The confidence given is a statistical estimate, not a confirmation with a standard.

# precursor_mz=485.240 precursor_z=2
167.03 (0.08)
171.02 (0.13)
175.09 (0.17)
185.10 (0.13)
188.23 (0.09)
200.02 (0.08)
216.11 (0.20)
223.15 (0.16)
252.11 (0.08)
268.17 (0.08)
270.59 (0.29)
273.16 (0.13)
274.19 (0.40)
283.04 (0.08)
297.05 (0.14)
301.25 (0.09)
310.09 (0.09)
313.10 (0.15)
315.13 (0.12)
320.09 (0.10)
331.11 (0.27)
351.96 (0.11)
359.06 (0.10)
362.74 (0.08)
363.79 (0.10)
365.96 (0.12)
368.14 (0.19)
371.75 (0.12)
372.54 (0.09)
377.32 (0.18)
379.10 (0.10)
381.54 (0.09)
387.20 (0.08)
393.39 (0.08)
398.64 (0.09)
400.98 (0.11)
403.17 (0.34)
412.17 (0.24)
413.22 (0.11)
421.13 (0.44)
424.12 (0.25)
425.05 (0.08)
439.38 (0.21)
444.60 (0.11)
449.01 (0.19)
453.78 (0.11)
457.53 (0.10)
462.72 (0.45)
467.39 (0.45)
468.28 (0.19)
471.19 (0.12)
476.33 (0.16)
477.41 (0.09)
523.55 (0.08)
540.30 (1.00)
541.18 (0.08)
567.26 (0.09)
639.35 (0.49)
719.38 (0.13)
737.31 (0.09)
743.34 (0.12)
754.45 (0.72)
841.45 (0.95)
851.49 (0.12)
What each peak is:
ion	m/z
y1	175.09
y2	274.19
y3	403.17
y4	540.30
y5	639.35
y6	754.45
y7	841.45
y7^2+	421.13
b2	216.11
b3	331.11
b5	567.26
y6-17	737.31
b3-18	313.10
b4-18	412.17
precursor-18^2+	476.33
y4 isotope	541.18
Hits:
- [+57.0215]-ASDVHEVR (75%)
Precursor neutral mass: 968.465 Da

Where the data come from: The material is from Homo sapiens. Conditions of this sample: strain: HEK293 Flp-In T-REx; material: whole cell lysate; medium: SILAC DMEM high glucose with 10% dialyzed FBS; time: 72 h after siRNA transfection; silac mix: TRABD siRNA versus non-targeting siRNA. Proteins were cut into peptides with trypsin. Recorded with HCD fragmentation (instrument: Orbitrap Ascend). MS2 resolution: low (0.5 m/z tolerance).